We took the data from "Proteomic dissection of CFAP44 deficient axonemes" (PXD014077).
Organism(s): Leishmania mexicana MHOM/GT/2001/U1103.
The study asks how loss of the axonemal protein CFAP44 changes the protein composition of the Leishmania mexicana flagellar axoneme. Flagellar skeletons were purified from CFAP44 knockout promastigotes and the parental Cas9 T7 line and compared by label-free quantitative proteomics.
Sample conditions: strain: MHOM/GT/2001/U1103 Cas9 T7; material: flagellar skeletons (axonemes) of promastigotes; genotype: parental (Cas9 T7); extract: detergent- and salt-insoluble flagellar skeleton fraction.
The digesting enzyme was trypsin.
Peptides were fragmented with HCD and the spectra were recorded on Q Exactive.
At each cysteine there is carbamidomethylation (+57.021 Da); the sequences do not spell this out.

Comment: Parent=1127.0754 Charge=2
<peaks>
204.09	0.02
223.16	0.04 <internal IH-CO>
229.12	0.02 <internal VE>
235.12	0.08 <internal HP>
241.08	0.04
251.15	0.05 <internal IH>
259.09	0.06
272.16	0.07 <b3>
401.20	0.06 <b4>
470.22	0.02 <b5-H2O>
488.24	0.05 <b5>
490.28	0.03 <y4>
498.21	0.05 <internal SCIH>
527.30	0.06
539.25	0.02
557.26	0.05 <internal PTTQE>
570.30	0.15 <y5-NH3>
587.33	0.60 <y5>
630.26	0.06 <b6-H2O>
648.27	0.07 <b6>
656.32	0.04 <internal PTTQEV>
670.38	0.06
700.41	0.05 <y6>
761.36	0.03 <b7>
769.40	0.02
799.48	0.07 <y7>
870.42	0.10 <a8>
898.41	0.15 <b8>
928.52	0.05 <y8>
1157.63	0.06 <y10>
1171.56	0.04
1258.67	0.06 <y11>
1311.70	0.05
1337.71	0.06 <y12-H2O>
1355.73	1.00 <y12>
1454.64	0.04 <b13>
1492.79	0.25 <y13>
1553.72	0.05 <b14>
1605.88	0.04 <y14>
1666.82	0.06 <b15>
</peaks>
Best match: TAVESCIHPTTQEVIPPAFR
Posterior probability: 99%
Calculated monoisotopic mass: 2252.1260 Da; Matched intensity: 90%; Cleavages seen: 13 of 19; Protein: Sidoreflexin (LMXM_01_0570, E9AJE4); Taxon: Leishmania mexicana; Observed mass: 2252.136 Da; Order not shown by the fragments: T1-V3, T11-Q12, P17-R20